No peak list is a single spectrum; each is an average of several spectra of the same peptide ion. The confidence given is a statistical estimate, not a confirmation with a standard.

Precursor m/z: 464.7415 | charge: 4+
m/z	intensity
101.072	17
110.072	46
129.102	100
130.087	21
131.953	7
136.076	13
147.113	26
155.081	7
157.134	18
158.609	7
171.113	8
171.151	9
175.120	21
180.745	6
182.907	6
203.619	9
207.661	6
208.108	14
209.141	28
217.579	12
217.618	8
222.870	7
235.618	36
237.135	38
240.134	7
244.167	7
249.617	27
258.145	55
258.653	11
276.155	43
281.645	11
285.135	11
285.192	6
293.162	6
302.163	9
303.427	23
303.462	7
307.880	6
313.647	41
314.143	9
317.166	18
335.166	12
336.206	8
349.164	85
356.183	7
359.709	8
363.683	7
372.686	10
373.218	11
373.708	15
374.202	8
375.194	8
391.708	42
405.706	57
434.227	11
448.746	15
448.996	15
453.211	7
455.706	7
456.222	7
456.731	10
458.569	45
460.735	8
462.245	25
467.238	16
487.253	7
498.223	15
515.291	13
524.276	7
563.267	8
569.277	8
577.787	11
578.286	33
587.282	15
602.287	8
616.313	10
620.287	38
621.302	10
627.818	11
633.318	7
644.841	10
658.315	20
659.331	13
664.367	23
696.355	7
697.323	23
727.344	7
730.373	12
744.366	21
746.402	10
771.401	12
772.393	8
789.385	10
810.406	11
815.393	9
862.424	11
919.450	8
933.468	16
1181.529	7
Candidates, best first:
1) RM(+15.99)GHAGAIIAGGKGTADEK 0.99
Molecular formula: C76H130N26O26S
Matched intensity: 46%
Cleavages seen: 11 of 18
Source protein: Succinate--CoA ligase [ADP-forming] subunit alpha (sucD, P0AGE9)
Location: 244-262
Residues the ladder does not order: R1-H4, G11-K13, T15-D17
Interpreted peaks: {"147.113": "y(1)", "276.155": "y(2)", "563.267": "y(5)", "620.287": "y(6)", "862.424": "y(9)", "933.468": "y(10)", "467.238": "y(10)++", "498.223": "b(4)", "249.617": "b(4)++", "285.135": "b(5)++", "313.647": "b(6)++", "697.323": "b(7)", "349.164": "b(7)++", "810.406": "b(8)", "405.706": "b(8)++", "462.245": "b(9)++", "129.102": "y(1)-H2O", "130.087": "y(1)-NH3", "258.145": "y(2)-H2O", "602.287": "y(6)-H2O", "730.373": "y(7)-H2O", "434.227": "b(4)-CH4SO", "633.318": "b(7)-CH4SO", "746.402": "b(8)-CH4SO", "448.746": "prec-CH4SO++++", "110.072": "immonium H", "314.143": "b(6)++ 13C", "448.996": "prec-CH4SO++++ 13C"}

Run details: The sample under study is from Escherichia coli. Precursor fragmentation: HCD.